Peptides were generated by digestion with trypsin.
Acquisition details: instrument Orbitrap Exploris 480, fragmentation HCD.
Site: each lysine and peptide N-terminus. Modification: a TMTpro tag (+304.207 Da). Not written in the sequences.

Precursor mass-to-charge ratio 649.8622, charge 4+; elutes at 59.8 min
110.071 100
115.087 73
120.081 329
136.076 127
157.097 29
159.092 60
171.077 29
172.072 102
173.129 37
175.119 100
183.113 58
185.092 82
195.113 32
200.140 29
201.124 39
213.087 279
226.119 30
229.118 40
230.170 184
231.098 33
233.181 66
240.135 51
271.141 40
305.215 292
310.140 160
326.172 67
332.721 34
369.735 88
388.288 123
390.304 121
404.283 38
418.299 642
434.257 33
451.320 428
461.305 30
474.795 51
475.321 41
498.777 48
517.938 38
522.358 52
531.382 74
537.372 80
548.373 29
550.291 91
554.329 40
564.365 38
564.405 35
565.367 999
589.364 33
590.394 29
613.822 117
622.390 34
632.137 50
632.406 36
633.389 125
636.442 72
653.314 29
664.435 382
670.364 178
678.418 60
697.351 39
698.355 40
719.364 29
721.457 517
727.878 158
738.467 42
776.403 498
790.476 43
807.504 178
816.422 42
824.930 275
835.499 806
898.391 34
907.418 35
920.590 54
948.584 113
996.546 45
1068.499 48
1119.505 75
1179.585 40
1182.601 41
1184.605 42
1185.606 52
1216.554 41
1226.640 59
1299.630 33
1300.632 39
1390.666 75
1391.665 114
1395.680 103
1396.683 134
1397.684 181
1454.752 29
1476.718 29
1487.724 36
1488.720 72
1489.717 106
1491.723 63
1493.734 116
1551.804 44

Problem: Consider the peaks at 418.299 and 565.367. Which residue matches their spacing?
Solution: The interval measures 147.068 and matches phenylalanine (F), residue mass 147.068.

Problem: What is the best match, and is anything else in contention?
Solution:
* LFVGNLPPDITEEEMRK - 99%

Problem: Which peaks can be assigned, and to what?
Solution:
b2 565.37
b5 835.50
b1 418.30
b4 721.46
y10 2+ 776.40
y1 451.32
b3 664.44
immonium F 120.08
tag ion 305.22
int(PD) 213.09
y11 2+ 824.93
y8 2+ 670.36
a5 807.50
int(PPD) 310.14
y9 2+ 727.88
a1 390.30
y7 2+ 613.82
b6 948.58
int(GN) 172.07
y11 3+ 550.29
y3 2+ 369.74
int(PD-CO) 185.09
a2 537.37
a3 636.44
int(PDI) 326.17
y7 1226.64
a6 920.59
y5 2+ 498.78
y5 996.55
y10 1551.80
y11-NH3 2+ 816.42
y3 738.47
int(DI) 229.12
int(VGN) 271.14
int(DI-CO) 201.12
y10 3+ 517.94
y4 2+ 434.26
int(TE) 231.10
int(PP) 195.11
int(PPDITE) 653.31
y9 1454.75
y9-NH3 2+ 719.36
int(VG) 157.10
y2-NH3 590.39

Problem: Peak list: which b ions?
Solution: b1, b2, b3, b4, b5 and b6.